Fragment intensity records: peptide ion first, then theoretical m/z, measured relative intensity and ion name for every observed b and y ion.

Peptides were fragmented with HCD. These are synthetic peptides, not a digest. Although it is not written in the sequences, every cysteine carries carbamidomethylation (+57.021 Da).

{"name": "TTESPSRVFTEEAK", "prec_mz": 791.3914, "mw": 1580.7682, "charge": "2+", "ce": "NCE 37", "peak_list": [[147.113, 82, "y1"], [203.103, 54, "b2"], [218.150, 100, "y2"], [347.193, 17, "y3"], [419.177, 10, "b4"], [577.283, 12, "y5"], [625.822, 18, "y11++"], [759.363, 17, "b7"], [1005.500, 28, "b9"], [1106.548, 12, "b10"], [1163.605, 62, "y10"], [1235.590, 52, "b11"], [1250.638, 20, "y11"], [1364.633, 71, "b12"], [1379.680, 19, "y12"], [1435.670, 19, "b13"]]}

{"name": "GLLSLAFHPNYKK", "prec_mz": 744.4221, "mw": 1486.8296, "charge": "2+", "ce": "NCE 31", "peak_list": [[147.113, 35, "y1"], [171.113, 28, "b2"], [275.208, 15, "y2"], [284.197, 24, "b3"], [371.229, 25, "b4"], [438.271, 3, "y3"], [502.769, 9, "y8++"], [552.314, 5, "y4"], [555.350, 5, "b6"], [559.311, 16, "y9++"], [602.827, 36, "y10++"], [649.367, 100, "y5"], [659.369, 39, "y11++"], [786.426, 37, "y6"], [839.477, 31, "b8"], [933.494, 51, "y7"], [936.530, 17, "b9"], [1004.531, 71, "y8"], [1117.615, 31, "y9"], [1204.647, 49, "y10"], [1213.636, 11, "b11"], [1317.731, 11, "y11"], [1341.731, 5, "b12"]]}

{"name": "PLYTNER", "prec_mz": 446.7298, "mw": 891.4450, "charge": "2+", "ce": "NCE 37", "peak_list": [[175.119, 35, "y1"], [211.144, 21, "b2"], [304.162, 5, "y2"], [418.204, 7, "y3"], [519.252, 28, "y4"], [682.315, 100, "y5"], [795.400, 64, "y6"]]}

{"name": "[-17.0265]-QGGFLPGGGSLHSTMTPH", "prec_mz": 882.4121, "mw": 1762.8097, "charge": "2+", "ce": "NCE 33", "peak_list": [[156.077, 47, "y1"], [169.061, 1, "b2"], [253.130, 100, "y2"], [354.177, 10, "y3"], [373.151, 84, "b4"], [485.218, 2, "y4"], [486.235, 11, "b5"], [562.761, 6, "y11++"], [583.287, 2, "b6"], [586.265, 6, "y5"], [591.272, 9, "y12++"], [639.798, 67, "y13++"], [640.309, 29, "b7"], [673.297, 18, "y6"], [696.340, 5, "y14++"], [697.330, 2, "b8"], [810.356, 19, "y7"], [923.440, 4, "y8"], [1010.472, 3, "y9"], [1067.494, 4, "y10"], [1091.527, 5, "b12"], [1124.515, 8, "y11"], [1178.559, 2, "b13"], [1181.537, 12, "y12"], [1278.590, 71, "y13"], [1279.607, 33, "b14"], [1410.647, 2, "b15"], [1511.695, 2, "b16"]]}

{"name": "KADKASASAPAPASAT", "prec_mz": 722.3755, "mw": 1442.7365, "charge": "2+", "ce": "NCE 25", "peak_list": [[120.066, 2, "y1"], [191.103, 4, "y2"], [200.139, 2, "b2"], [278.135, 5, "y3"], [315.166, 5, "b3"], [415.722, 1, "b9++"], [443.261, 5, "b4"], [446.225, 100, "y5"], [464.248, 3, "b10++"], [499.767, 13, "b11++"], [514.298, 5, "b5"], [517.262, 3, "y6"], [548.293, 13, "b12++"], [583.812, 37, "b13++"], [601.330, 5, "b6"], [614.314, 38, "y7"], [627.328, 47, "b14++"], [662.846, 82, "b15++"], [672.367, 11, "b7"], [685.352, 9, "y8"], [759.400, 11, "b8"], [772.384, 4, "y9"], [830.437, 44, "b9"], [843.421, 2, "y10"], [927.489, 4, "b10"], [930.453, 2, "y11"], [998.527, 89, "b11"], [1129.585, 2, "y13"], [1166.616, 9, "b13"], [1244.612, 1, "y14"], [1253.648, 3, "b14"], [1315.649, 2, "y15"]]}

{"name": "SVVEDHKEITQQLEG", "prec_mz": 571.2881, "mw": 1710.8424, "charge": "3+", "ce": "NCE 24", "peak_list": [[187.108, 31, "b2"], [205.082, 19, "y2"], [286.176, 5, "b3"], [318.166, 6, "y3"], [415.219, 2, "b4"], [446.225, 1, "y4"], [519.267, 2, "b9++"], [569.791, 3, "b10++"], [633.820, 19, "b11++"], [675.331, 3, "y6"], [697.849, 100, "b12++"], [713.844, 3, "y12++"], [754.391, 62, "b13++"], [763.378, 25, "y13++"], [818.912, 15, "b14++"], [1037.526, 3, "b9"], [1138.574, 1, "b10"]]}

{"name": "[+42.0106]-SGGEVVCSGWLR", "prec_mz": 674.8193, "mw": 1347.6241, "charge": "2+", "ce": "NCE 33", "peak_list": [[175.119, 38, "y1"], [187.071, 25, "b2"], [244.093, 100, "b3"], [288.203, 14, "y2"], [373.135, 81, "b4"], [389.687, 3, "y6++"], [472.204, 28, "b5"], [474.282, 7, "y3"], [531.304, 16, "y4"], [618.336, 23, "y5"], [778.366, 76, "y6"], [877.435, 83, "y7"], [976.503, 38, "y8"], [1105.546, 5, "y9"]]}